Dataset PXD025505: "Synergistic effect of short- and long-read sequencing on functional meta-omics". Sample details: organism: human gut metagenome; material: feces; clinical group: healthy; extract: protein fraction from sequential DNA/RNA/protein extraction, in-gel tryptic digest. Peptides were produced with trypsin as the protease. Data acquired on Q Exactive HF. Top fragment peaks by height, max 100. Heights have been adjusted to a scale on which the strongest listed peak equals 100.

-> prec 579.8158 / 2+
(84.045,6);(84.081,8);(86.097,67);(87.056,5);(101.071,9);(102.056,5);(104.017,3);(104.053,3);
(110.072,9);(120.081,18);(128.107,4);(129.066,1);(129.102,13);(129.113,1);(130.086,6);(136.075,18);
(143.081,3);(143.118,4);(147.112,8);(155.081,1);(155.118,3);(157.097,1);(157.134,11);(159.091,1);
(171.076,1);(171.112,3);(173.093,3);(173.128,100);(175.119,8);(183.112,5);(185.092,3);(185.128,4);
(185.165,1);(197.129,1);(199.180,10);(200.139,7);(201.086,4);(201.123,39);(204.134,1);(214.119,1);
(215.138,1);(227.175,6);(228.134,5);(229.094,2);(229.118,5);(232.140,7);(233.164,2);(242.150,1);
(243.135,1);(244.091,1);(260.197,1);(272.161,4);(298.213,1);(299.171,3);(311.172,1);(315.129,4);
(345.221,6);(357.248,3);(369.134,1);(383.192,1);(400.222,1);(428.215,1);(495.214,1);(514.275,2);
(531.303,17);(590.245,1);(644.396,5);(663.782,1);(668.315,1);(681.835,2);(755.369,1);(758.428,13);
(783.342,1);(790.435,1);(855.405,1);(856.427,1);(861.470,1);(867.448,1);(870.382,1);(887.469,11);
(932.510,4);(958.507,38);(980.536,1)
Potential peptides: {"TVAENIWLGR": 0.99}
Modifications: none | Chemical formula: C52H83N15O15 | Error: -1.9 ppm | Explained intensity: 66% | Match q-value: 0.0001 | Residues the ladder does not order: T1-V2
Annotation: {"Imm-E-H2O": 84.045, "Imm-L/I": 86.097, "Imm-N": 87.056, "Imm-E": 102.056, "Imm-R": 129.113, "internal VA-CO": 143.118, "Imm-W": 159.091, "internal VA": 171.112, "internal AE-CO": 173.093, "a_2": 173.128, "y_1": 175.119, "b_2-H2O": 183.112, "internal NI-CO": 200.139, "internal AE": 201.086, "b_2": 201.123, "internal NI": 228.134, "y_2": 232.140, "internal EN": 244.091, "b_3": 272.161, "internal AEN": 315.129, "y_3": 345.221, "b_4-H2O": 383.192, "internal AENI": 428.215, "y_4-NH3": 514.275, "y_4": 531.303, "y_5": 644.396, "y_6": 758.428, "y_7": 887.469, "y_8": 958.507}